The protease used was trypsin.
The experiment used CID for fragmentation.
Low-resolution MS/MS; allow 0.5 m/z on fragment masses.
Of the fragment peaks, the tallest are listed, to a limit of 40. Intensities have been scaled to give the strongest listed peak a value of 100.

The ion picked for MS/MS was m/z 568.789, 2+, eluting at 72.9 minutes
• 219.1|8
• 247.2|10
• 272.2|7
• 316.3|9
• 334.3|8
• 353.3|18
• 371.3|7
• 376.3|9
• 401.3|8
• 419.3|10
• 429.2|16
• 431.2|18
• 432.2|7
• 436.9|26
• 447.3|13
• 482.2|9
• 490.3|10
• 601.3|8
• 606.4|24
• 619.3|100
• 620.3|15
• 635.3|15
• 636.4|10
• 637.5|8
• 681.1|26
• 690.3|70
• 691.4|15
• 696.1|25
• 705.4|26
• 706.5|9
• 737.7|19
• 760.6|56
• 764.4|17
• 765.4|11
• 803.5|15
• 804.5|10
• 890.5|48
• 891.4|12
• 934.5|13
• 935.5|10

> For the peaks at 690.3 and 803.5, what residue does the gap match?
Measured gap 113.2 versus residue mass 113.1: a match to leucine or isoleucine (L/I).

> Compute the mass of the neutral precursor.
1135.563 Da. Working: subtract the proton mass 1.00728 from the m/z, then multiply by 2.

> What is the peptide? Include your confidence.
VFSLAGDASNR (confidence 99%)

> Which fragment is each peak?
219.1: a2; 247.2: b2; 272.2: y2-NH3; 316.3: b3-H2O; 334.3: b3; 376.3: y3; 419.3: a4; 429.2: b4-H2O or y4-H2O; 447.3: y4 or b4; 490.3: a5; 601.3: y6-H2O; 619.3: y6; 620.3: y6 M+1; 690.3: y7; 691.4: y7 M+1; 803.5: y8; 890.5: y9; 891.4: y9 M+1; 934.5: a10

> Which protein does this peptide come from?
Aminoglycoside phosphotransferase domain-containing protein (AZI87_06320, A0A162GSA1, Bdellovibrio bacteriovorus), residues 23 to 33 (not unique: other genes encoding it, 2).